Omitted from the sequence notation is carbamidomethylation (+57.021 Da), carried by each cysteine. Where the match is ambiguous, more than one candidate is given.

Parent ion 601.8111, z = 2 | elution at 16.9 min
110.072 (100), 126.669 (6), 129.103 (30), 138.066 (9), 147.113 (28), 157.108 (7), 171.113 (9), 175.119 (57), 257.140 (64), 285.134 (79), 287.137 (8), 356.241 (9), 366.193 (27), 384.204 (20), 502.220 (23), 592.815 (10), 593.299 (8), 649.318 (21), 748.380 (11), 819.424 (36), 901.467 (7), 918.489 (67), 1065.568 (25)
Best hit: HFVAVSTNAEK 0.99
Chemical formula: C53H83N15O17
Calculated mass: 1201.6091 Da
Organism: Frankia alni
Neutral mass: 1201.608 Da
Identified fragments: 147.11 y1; 649.32 y6; 748.38 y7; 819.42 y8; 918.49 y9; 1065.57 y10; 285.13 b2; 384.20 b3; 129.10 y1-H2O; 901.47 y9-NH3; 366.19 b3-H2O; 257.14 a2; 592.82 parent-H2O 2+; 593.30 parent-NH3 2+; 171.11 internal VA; 287.14 internal TNA; 110.07 imm H

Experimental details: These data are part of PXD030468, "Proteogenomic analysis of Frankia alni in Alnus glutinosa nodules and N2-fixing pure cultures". Organism: Frankia alni. Recorded for this sample: strain: ACN14a. Protease for the digest: trypsin. Acquisition was done on Q Exactive HF.